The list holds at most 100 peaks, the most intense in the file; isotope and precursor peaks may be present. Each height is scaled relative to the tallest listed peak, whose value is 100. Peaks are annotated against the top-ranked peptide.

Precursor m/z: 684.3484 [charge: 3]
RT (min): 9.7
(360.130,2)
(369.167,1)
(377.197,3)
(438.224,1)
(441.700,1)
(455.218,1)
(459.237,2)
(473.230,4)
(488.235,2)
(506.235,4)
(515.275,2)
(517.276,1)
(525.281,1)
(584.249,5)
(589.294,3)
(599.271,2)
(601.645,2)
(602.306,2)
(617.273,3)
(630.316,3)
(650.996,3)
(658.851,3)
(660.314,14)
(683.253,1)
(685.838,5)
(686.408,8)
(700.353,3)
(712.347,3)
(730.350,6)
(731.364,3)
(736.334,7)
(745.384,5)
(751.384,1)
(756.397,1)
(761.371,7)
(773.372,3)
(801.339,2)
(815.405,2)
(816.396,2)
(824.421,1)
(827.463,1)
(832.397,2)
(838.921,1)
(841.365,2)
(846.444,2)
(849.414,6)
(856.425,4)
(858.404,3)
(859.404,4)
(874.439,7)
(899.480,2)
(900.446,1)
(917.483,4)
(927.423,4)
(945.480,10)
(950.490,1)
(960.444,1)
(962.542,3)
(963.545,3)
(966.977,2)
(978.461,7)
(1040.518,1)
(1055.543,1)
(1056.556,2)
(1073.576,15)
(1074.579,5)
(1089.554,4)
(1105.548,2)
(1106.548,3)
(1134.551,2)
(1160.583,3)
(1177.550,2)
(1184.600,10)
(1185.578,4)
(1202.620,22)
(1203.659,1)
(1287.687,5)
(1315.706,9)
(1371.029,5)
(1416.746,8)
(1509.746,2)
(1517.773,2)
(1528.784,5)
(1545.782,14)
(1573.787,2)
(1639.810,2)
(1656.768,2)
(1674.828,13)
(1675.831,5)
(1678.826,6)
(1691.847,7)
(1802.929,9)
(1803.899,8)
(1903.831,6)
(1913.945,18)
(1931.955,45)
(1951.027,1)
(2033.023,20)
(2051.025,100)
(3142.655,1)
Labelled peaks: [(377.197, "y_3"), (488.235, "y_4-18"), (506.235, "y_4"), (589.294, "y_10^2"), (617.273, "y_5-18"), (660.314, "b_5"), (700.353, "b_12-17^2"), (736.334, "y_6"), (832.397, "y_7-17"), (846.444, "a_7"), (849.414, "y_7"), (856.425, "b_7-18"), (874.439, "b_7"), (917.483, "a_8"), (945.480, "b_8"), (960.444, "y_8-18"), (978.461, "y_8"), (1055.543, "b_9-18"), (1056.556, "b_9-17"), (1073.576, "b_9"), (1074.579, "b_9 13C"), (1106.548, "y_9"), (1160.583, "y_10-17"), (1184.600, "b_10-18"), (1185.578, "b_10-17"), (1202.620, "b_10"), (1315.706, "b_11"), (1416.746, "b_12"), (1528.784, "b_13-17"), (1545.782, "b_13"), (1674.828, "b_14"), (1675.831, "b_14 13C"), (1802.929, "b_15"), (1913.945, "b_16-18"), (1931.955, "b_16"), (2051.025, "precursor")]
Leading candidate: REKMDLTAKELTEEKET (confident)
Theoretical neutral mass: 2050.0252 Da; Intensity explained: 65%; Species: Mus musculus; Neutral mass: 2050.023 Da; Stretches of unproven order: R1-D5, L6-T7

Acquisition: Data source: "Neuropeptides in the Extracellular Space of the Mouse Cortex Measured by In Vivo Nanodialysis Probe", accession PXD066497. The sample analysed here came from Mus musculus. No protease step here; the peptides were measured undigested. Analysis was carried out on timsTOF Pro.